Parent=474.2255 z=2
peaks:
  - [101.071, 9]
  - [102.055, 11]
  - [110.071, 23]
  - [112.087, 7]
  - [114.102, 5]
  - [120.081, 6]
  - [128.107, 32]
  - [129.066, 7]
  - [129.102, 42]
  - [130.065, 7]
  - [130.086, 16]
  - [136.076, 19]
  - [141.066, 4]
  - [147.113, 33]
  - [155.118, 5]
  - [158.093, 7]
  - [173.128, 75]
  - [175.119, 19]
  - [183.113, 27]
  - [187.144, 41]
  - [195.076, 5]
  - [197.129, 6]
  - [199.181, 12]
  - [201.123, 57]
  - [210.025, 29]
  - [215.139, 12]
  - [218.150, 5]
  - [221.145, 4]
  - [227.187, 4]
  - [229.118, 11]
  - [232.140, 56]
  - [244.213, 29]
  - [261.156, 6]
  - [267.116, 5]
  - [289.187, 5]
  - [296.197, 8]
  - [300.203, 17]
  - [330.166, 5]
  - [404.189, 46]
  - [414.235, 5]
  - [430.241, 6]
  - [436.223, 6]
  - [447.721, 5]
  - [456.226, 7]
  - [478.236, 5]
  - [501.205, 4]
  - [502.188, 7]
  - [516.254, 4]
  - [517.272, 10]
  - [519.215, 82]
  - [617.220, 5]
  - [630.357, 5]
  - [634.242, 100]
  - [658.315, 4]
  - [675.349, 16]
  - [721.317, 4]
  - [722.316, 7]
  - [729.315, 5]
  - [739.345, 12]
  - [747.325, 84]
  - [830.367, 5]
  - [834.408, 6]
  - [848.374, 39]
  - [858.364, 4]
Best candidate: VTLDN[Deamidated]GDGR [high]
Modifications: deamidation on N5
Formula: C37H62N12O17
Monoisotopic mass: 946.4356 Da
Error: +0.9 ppm
Explained intensity: 61%
Bond coverage: 7 of 8
Precursor neutral mass: 946.436 Da
Residues whose order the peaks leave open: G6-D7
Annotation: 634.242 -> y6, 747.325 -> y7, 519.215 -> y5, 173.128 -> a2, 201.123 -> b2, 232.140 -> y2, 404.189 -> y4, 187.144 -> internal TL-CO, 848.374 -> y8, 183.113 -> b2-H2O, 175.119 -> y1, 215.139 -> internal TL, 229.118 -> internal LD, 296.197 -> b3-H2O, 112.087 -> immonium R-NH3, 158.093 -> y1-NH3, 502.188 -> y5-NH3, 197.129 -> internal TL-H2O, 729.315 -> y7-H2O, 617.220 -> y6-NH3, 830.367 -> y8-H2O, 330.166 -> internal TLD, 501.205 -> y5-H2O

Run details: In terms of species, the sample is from Entamoeba histolytica HM-1:IMSS. enzyme=trypsin. Spectra were acquired on Orbitrap Fusion Lumos.